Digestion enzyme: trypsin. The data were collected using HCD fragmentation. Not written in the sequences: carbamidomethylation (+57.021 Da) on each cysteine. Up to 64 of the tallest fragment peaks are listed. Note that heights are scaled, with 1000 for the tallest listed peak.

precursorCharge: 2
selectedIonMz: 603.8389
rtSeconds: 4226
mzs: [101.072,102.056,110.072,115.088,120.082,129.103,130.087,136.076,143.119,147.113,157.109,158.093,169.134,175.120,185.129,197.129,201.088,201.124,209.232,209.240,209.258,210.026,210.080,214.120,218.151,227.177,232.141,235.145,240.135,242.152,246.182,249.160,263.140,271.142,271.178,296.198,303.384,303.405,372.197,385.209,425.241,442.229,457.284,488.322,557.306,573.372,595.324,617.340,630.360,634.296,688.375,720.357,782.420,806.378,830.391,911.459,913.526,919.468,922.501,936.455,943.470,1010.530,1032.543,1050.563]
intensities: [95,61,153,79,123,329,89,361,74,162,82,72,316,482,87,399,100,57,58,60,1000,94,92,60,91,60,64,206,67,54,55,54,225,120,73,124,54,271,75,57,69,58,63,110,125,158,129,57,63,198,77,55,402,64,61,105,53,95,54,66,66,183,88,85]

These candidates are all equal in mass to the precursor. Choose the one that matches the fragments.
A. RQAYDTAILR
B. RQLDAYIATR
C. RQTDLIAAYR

A, RQAYDTAILR.

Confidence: strong, 90%
Ion assignments: 175.120 [y1+], 136.076 [imm. Y], 634.296 [b5+], 573.372 [y5+], 595.324 [precursor-NH3++], 919.468 [b8+], 101.072 [imm. Q], 1032.543 [b9+], 1050.563 [y9+], 157.109 [y1-H2O+], 271.178 [y2-NH3+], 158.093 [y1-NH3+], 806.378 [b7+], 922.501 [y8+]